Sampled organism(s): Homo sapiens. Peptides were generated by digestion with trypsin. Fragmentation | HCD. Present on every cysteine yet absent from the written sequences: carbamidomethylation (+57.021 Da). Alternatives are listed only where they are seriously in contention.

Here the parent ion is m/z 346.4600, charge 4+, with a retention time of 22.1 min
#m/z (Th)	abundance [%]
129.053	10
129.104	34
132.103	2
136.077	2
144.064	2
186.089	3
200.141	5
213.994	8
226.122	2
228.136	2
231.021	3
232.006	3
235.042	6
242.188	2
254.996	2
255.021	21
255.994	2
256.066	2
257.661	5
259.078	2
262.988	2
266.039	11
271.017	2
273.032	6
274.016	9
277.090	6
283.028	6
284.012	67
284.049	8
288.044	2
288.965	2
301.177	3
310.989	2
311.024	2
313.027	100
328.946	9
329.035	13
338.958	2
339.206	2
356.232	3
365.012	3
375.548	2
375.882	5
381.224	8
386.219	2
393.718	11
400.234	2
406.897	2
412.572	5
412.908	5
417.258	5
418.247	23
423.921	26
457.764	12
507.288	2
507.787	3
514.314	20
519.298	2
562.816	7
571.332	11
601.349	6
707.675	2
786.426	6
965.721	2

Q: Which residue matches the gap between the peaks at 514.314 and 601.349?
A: They sit 87.035 apart, and that matches serine (S) (residue mass 87.032).

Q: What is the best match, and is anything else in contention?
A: LKNLKANSPNRK
Probability: 90%
Other possibilities: n/a

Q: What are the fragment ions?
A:
mz,ion
129.104,y1-H2O
423.921,y11+++
514.314,y4
457.764,y8++
393.718,y7++
571.332,y10++
381.224,y10+++
562.816,y10-NH3++
786.426,y7
601.349,y5
417.258,y3
257.661,y4++
356.232,b3
301.177,y5++
400.234,y3-NH3
242.188,b2
339.206,b3-NH3